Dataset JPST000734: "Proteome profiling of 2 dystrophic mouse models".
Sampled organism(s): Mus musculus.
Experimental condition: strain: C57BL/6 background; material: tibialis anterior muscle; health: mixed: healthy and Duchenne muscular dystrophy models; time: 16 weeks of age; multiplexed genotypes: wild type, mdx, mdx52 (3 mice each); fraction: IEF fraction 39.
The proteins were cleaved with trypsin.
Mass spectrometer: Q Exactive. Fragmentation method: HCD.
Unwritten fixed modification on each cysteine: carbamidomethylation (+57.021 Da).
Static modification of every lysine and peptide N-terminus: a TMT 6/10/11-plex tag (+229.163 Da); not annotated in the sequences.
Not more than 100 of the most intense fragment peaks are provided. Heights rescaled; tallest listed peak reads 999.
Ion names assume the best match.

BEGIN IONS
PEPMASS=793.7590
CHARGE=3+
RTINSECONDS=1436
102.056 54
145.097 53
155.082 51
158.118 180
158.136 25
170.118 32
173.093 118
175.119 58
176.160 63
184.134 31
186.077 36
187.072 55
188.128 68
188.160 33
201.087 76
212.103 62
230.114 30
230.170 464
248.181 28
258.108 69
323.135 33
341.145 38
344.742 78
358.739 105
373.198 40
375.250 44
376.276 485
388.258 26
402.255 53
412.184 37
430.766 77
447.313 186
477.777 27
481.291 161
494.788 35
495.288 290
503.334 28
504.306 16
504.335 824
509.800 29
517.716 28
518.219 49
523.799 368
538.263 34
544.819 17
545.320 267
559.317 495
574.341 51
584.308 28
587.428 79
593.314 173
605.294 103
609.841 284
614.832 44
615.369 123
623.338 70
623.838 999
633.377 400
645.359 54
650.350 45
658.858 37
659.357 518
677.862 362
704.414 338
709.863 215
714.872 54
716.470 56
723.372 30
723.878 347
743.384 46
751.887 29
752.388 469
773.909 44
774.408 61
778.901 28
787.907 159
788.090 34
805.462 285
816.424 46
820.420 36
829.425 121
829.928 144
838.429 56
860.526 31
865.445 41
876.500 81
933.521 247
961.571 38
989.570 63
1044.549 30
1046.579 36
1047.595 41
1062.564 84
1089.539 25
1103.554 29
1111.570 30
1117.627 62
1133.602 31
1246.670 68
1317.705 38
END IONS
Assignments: y1 +K = 376.28 | y2 +A = 447.31 | y3 +G = 504.34 | y4 +E = 633.38 | y5 +A = 704.41 | y6 +T = 805.46 | y7 +A = 876.50 | y8 +G = 933.52 | y9 +E = 1062.56 | y10 +A = 1133.60 | b1 +K = 587.43 | b2 +E = 716.47 | b2++ = 358.74 | b3++ +S = 402.26 | b4 +G = 860.53 | b4++ = 430.77 | b5 +E = 989.57 | b5++ = 495.29 | b6++ +G = 523.80 | b7 +A = 1117.63 | b7++ = 559.32 | b8 +E = 1246.67 | b8++ = 623.84 | b9 +A = 1317.71 | b9++ = 659.36 | b10++ +E = 723.88 | b11++ +G = 752.39 | b12++ +A = 787.91 | b13++ +T = 838.43 | y4-H2O = 615.37 | y9-H2O = 1044.55 | b8-H2O++ = 614.83 | b9-H2O++ = 650.35 | b10-H2O++ = 714.87 | b11-H2O++ = 743.38 | b12-H2O++ = 778.90 | b13-H2O++ = 829.43 | a5 = 961.57 | precursor-NH3+++ = 788.09 | AT-CO internal = 145.10 | AT-H2O internal = 155.08 | AT internal = 173.09 | GE internal = 187.07 | AE internal = 201.09 | GAT-H2O internal = 212.10 | GAT internal = 230.11 | EGA internal = 258.11 | imm(E) = 102.06 | tag ion = 230.17 | b13-H2O++ 13C = 829.93
Best hit: KESGEGAEAEGATAEGAK
Probability: 0.99
Could also be: -
Mods: only the fixed ones | Bond coverage: 17 of 17 | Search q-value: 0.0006 | Source protein: Myristoylated alanine-rich C-kinase substrate (Marcks, P26645) | Position in protein: 169-186 | Species: Mus musculus | Precursor neutral mass: 2378.255 Da | Stretches of unproven order: none